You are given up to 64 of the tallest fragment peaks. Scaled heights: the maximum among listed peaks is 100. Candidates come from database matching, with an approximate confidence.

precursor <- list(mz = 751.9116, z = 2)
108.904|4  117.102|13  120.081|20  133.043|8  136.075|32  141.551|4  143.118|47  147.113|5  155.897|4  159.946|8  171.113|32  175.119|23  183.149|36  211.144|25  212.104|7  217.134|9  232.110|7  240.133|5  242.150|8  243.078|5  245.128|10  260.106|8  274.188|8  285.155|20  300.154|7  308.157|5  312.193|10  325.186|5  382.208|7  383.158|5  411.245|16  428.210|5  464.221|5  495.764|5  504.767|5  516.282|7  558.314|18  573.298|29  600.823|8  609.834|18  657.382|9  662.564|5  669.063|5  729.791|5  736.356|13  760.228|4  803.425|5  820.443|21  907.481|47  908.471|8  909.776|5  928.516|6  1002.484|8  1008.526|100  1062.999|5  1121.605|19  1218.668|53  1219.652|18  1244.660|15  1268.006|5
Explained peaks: 175.12 y1 +R; 274.19 y2 +V; 411.25 y3 +H; 558.31 y4 +F; 657.38 y5 +V; 820.44 y6 +Y; 907.48 y7 +S; 1008.53 y8 +T; 504.77 y8^2; 1121.61 y9 +L; 1218.67 y10 +P; 609.83 y10^2; 171.11 b2 +GL; 285.16 b3 +N; 382.21 b4 +P; 803.43 y6-NH3; 495.76 y8-H2O^2; 600.82 y10-H2O^2; 143.12 a2; 183.15 internal-PL-CO; 211.14 internal-PL; 212.10 internal-NP; 312.19 internal-PLT; 325.19 internal-LNP; 120.08 immonium F; 136.08 immonium Y
Best match: GLNPLTSYVFHVR [0.99]
Precursor mass error: +3.0 ppm
Cleavages seen: 11 of 12
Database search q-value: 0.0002
Protein: Ephrin type-A receptor 4 (EPHA4, P54764)
Protein positions: 502-514
Organism: Homo sapiens

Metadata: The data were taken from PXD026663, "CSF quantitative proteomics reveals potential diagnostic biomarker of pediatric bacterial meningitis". Sample source (organism): Homo sapiens. Sample conditions: material: cerebrospinal fluid. Proteolytic enzyme: trypsin. Source instrument: Q Exactive. Peaks come from MaxQuant's processed lists, in which most multiply charged fragments are given as 1+.